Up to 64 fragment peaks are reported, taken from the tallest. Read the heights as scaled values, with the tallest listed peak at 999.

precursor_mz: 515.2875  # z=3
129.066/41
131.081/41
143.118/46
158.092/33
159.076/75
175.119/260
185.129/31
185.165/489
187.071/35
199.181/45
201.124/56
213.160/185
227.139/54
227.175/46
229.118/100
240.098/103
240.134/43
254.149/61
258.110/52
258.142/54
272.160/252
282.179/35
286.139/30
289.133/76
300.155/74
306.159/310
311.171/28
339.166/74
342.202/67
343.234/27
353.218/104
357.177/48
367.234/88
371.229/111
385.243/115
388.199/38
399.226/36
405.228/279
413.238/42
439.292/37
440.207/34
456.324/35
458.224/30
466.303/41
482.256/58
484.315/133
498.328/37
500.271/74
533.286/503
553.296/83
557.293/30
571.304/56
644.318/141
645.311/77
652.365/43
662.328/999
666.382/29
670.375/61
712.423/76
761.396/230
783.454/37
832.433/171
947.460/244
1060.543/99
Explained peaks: 662.328 (y5); 533.286 (y4); 185.165 (a2); 306.159 (y2); 405.228 (y3); 175.119 (y1); 272.160 (internal SAL); 947.460 (y8); 761.396 (y6); 213.160 (b2); 832.433 (y7); 644.318 (y5-H2O); 484.315 (b5); 385.243 (internal SALL); 371.229 (b4); 353.218 (b4-H2O); 240.098 (internal EQ-H2O); 229.118 (internal LD); 1060.543 (y9); 645.311 (y5-H2O iso1); 712.423 (b7); 289.133 (y2-NH3); 159.076 (internal SA); 300.155 (internal LDA); 339.166 (internal VEQ-H2O); 342.202 (internal LLD); 254.149 (internal SAL-H2O); 201.124 (internal LD-CO); 258.142 (internal VSA); 258.110 (internal EQ); 357.177 (internal VEQ); 227.175 (internal LL); 199.181 (internal LL-CO); 240.134 (internal VSA-H2O); 413.238 (internal ALLD); 466.303 (b5-H2O); 131.081 (internal SA-CO); 388.199 (y3-NH3); 783.454 (b8); 399.226 (internal LDAV); 282.179 (b3-H2O); 456.324 (a5); 187.071 (internal DA); 158.092 (y1-NH3); 185.129 (internal AL); 286.139 (internal DAV); 343.234 (a4)
Top candidate: LVSALLDAVEQVMR
Conf.: 0.99
Chemical formula: C67H118N18O21S
Calculated mass: 1542.8440 Da
Bonds covered: 11 of 13
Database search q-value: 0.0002
Source protein: Aminoglycoside 2'-N-acetyltransferase (aac, P9WQG9)
Taxon: Mycobacterium tuberculosis

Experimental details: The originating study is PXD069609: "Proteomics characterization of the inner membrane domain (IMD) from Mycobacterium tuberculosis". Species: Mycobacterium tuberculosis TBR27. Proteolysis: trypsin. Instrument: Q Exactive.